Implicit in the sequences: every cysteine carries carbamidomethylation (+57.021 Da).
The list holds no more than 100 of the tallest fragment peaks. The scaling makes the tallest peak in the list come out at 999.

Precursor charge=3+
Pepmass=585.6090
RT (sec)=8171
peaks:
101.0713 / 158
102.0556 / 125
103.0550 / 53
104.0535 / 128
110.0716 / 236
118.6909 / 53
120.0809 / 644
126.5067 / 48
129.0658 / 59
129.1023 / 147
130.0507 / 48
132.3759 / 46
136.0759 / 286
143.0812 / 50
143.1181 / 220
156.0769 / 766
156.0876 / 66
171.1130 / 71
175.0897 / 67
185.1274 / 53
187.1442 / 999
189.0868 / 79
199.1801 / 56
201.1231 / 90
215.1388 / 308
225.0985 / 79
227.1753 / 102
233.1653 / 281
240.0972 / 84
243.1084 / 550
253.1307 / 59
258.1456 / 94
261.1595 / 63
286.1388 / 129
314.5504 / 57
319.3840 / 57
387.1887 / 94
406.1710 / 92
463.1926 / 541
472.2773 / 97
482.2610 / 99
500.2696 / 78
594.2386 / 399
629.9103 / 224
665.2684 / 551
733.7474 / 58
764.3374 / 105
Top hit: TLDGIFSEQVAMGYSH, confident
Modified residues: none
Precursor mass error: +4.0 ppm
Intensity explained: 81%
Source protein: Protein RCC2 (RCC2, Q9P258)
Location: 480-495
Annotated peaks: {"101.07": "imm. Q", "102.06": "imm. E", "104.05": "imm. M", "110.07": "imm. H", "120.08": "imm. F", "136.08": "imm. Y", "143.12": "int(GI-CO)", "156.08": "y(1)", "171.11": "int(GI)", "187.14": "a(2)", "215.14": "b(2)", "225.10": "y(2)-H2O", "233.17": "int(IF-CO)", "243.11": "y(2)", "261.16": "int(IF)", "286.14": "int(LDG)", "387.19": "b(4)", "406.17": "y(3)", "463.19": "y(4)", "472.28": "a(5)", "482.26": "b(5)-H2O", "500.27": "b(5)", "594.24": "y(5)", "665.27": "y(6)", "764.34": "y(7)"}

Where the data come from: Sample from Homo sapiens. Fragmentation method: HCD.